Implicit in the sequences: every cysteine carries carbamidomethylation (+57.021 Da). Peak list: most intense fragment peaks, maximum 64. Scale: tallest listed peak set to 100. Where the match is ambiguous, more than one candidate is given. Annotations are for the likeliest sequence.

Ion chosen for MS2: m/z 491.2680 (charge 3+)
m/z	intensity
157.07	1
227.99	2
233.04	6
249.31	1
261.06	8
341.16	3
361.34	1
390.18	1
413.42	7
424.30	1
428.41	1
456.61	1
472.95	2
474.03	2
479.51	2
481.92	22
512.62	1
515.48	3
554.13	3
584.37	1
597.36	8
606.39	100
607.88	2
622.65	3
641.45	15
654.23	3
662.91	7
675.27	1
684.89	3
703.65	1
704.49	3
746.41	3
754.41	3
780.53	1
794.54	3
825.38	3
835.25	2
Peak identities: 606.39 y11(2+) | 597.36 y11-H2O(2+) | 261.06 b2 | 662.91 y12(2+) | 233.04 a2 | 746.41 y7
Peptide call: FLSQLHADVSNLK
Estimated probability: 0.99
Modified residues: none | Chemical formula: C66H106N18O20 | Mass error: -0.6 ppm | Residues whose order the peaks leave open: S3-H6, A7-K13

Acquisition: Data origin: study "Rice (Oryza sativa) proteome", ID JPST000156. Taxonomy: Oryza sativa. Conditions of this sample: material: undifferentiated cultured cells; extract: tryptic digest. The proteins were cleaved with trypsin. MS used: LTQ Orbitrap. Expect fragment mass errors of up to 0.5 m/z.